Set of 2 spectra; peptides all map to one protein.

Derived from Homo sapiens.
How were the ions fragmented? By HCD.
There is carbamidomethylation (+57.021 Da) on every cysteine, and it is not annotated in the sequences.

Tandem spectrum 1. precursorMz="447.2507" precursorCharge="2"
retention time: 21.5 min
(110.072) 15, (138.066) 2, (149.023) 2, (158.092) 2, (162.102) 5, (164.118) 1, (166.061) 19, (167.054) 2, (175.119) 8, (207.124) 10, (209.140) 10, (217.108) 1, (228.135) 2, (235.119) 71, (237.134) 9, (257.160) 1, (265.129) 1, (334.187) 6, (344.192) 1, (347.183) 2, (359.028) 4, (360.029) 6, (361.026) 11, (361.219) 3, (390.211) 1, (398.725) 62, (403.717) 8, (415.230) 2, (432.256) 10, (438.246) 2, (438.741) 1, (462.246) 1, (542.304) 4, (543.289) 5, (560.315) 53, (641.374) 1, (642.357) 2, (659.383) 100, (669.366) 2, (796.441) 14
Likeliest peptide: PHVQASVR
Estimated probability: 0.99
Lower-ranked matches: none in contention
Interpreted peaks: 110.07 immonium H; 158.09 y1-NH3; 175.12 y1; 207.12 a2; 209.14 HV-CO internal; 217.11 b2-H2O; 228.14 VQ internal; 235.12 b2; 237.13 HV internal; 257.16 y2-NH3; 334.19 b3; 344.19 y3-NH3; 361.22 y3; 390.21 y7-NH3^2; 398.73 y7^2; 415.23 y4-NH3; 432.26 y4; 438.25 precursor-H2O^2; 438.74 precursor-NH3^2; 462.25 b4; 542.30 y5-H2O; 543.29 y5-NH3; 560.32 y5; 641.37 y6-H2O; 642.36 y6-NH3; 659.38 y6; 796.44 y7

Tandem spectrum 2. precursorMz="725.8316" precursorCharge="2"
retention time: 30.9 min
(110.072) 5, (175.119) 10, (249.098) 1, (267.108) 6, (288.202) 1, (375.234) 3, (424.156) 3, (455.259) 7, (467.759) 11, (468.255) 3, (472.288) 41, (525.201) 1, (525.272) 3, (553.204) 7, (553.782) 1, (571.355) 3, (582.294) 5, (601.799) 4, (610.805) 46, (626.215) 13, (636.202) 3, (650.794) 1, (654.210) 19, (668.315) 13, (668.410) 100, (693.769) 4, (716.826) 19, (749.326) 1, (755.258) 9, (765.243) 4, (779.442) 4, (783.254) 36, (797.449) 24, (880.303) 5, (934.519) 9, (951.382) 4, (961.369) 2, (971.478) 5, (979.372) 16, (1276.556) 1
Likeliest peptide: DDGGGDHEPVPSLR
Estimated probability: 0.99
Lower-ranked matches: none in contention
Interpreted peaks: 110.07 immonium H; 175.12 y1; 249.10 HE-H2O internal; 267.11 HE internal; 288.20 y2; 375.23 y3; 455.26 y4-NH3; 467.76 y8^2; 472.29 y4; 525.27 y9^2; 553.78 y10^2; 571.36 y5; 582.29 y11^2; 601.80 y12-H2O^2; 610.81 y12^2; 626.22 a7; 636.20 b7-H2O; 654.21 b7; 668.32 y13^2; 668.41 y6; 716.83 precursor-H2O^2; 755.26 a8; 765.24 b8-H2O; 779.44 y7-H2O; 783.25 b8; 797.45 y7; 880.30 b9; 934.52 y8; 951.38 a10; 961.37 b10-H2O; 979.37 b10; 1276.56 b13

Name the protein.
Protein FAM8A1 (FAM8A1, Q9UBU6).

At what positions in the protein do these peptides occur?
DDGGGDHEPVPSLR (16-29), PHVQASVR (207-214).

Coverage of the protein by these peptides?
22 of 413 residues, which is 5%.